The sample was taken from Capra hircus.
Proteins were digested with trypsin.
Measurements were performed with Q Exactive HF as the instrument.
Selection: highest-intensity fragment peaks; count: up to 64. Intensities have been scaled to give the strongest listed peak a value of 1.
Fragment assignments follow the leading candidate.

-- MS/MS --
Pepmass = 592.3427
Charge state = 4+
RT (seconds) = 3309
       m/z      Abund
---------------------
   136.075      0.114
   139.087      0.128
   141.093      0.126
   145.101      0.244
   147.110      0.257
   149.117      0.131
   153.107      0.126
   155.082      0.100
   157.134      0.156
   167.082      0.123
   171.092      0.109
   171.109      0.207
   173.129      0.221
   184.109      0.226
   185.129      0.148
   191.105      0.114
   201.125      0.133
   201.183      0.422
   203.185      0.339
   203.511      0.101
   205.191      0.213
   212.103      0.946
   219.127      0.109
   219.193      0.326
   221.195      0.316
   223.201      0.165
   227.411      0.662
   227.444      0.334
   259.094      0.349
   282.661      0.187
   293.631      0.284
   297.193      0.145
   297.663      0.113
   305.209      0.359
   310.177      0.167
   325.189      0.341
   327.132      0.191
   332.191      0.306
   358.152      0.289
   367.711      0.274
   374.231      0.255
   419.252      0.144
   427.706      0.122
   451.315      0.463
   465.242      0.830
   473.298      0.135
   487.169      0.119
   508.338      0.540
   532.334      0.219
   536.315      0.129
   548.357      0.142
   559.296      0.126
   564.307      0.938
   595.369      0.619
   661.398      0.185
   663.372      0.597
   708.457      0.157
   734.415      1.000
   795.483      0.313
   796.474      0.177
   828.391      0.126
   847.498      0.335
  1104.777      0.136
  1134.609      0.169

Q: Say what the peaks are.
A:
ion	m/z
b4	734.415
b2	564.307
b1	465.242
y3	595.369
b3	663.372
y2	508.338
y1	451.315
intact tag	305.209
internal PNI	325.189
b5	847.498
y5	795.483
b8	1134.609
y4	708.457
a2	536.315

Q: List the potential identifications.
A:
  (+304.21)-C(+57.02)VVALATDPNILSLSGK(+304.21) - secure, 99%